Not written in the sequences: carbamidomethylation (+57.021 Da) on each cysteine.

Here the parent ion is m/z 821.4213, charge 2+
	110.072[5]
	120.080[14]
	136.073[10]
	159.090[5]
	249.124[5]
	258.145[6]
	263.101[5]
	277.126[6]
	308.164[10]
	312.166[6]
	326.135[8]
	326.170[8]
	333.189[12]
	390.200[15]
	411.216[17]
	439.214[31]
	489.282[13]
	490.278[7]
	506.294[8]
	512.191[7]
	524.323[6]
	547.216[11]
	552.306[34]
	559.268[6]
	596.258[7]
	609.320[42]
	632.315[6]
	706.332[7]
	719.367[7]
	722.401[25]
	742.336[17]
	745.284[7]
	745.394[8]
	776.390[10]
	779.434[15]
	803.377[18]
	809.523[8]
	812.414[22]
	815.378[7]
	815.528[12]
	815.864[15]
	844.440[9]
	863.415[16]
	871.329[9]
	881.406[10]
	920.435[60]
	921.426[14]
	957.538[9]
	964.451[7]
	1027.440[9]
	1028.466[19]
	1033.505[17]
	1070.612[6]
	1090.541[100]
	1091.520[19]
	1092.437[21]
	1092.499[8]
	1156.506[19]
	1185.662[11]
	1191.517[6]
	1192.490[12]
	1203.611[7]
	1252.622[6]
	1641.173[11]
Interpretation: [-17.0265]-QVDLIGLGSGSELDQK (confidence 0.99)
Mods: cyclisation to pyroglutamate on the N-terminus; Theoretical neutral mass: 1640.8257 Da; Precursor mass error: +1.4 ppm; Intensity explained: 48%; Bond coverage: 10 of 15; Residues whose order the peaks leave open: Q1-D3, E12-L13, D14-K16
Explained peaks:
1090.541: y11
920.435: y9
609.320: b6
552.306: b5
439.214: b4
722.401: b7
812.414: p-H2O++
1033.505: y10
863.415: y8
390.200: y3
779.434: b8
776.390: y7
326.135: b3
719.367: y6
1203.611: y12
632.315: y5
1252.622: b13
258.145: y2-NH3

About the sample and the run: Sample details: organism: Hordeum vulgare; strain: Golden Promise; material: embryo; extract: phosphopeptide enrichment (HAMMOC, titania). Digestion protease: trypsin. The data come from TripleTOF 5600.